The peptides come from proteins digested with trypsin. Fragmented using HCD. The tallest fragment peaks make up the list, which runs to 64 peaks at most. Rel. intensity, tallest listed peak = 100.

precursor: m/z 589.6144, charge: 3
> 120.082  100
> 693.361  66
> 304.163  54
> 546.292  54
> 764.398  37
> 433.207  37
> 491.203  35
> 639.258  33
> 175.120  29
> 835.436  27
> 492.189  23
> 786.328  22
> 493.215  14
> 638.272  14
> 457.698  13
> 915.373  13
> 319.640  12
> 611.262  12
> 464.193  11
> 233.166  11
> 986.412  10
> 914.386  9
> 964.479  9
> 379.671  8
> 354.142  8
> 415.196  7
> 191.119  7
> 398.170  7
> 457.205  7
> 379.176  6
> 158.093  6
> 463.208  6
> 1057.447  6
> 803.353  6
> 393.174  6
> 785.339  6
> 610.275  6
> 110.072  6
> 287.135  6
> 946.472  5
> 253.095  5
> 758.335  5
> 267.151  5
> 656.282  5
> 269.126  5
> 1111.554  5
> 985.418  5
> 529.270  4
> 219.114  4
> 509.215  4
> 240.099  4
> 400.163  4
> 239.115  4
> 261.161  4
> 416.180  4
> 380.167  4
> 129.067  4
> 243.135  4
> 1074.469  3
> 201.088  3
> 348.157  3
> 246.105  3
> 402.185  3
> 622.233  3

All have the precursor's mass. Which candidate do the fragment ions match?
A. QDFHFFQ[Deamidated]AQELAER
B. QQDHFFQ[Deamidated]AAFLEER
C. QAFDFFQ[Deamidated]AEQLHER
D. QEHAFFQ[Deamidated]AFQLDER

B (QQDHFFQ[Deamidated]AAFLEER).

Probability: 99%
Ions assigned: H immonium (110.072); F immonium (120.082); y1-NH3 (158.093); y1 (175.120); int. AF-CO (191.119); int. Q[Deamidated]A (201.088); int. AF (219.114); int. FL-CO (233.166); b2-H2O (239.115); b2-NH3 (240.099); int. LE (243.135); b4-H2O++ (246.105); int. DH (253.095); int. FL (261.161); y2-NH3 (287.135); y2 (304.163); b5-H2O++ (319.640); int. FQ[Deamidated]A (348.157); b3-H2O (354.142); b6-H2O++ (393.174); int. DHF (400.163); y3-H2O (415.196); y3-NH3 (416.180); y3 (433.207); b7-H2O++ (457.698); b4-H2O (491.203); b4-NH3 (492.189); b8-H2O++ (493.215); b4 (509.215); y4-NH3 (529.270); y4 (546.292); b5-H2O (638.272); b5-NH3 (639.258); b5 (656.282); y5 (693.361); y6 (764.398); b6-H2O (785.339); b6-NH3 (786.328); b6 (803.353); y7 (835.436); b7-H2O (914.386); b7-NH3 (915.373); y8-H2O (946.472); y8 (964.479); b8-H2O (985.418); b8-NH3 (986.412); b9-NH3 (1057.447); b9 (1074.469); y9 (1111.554)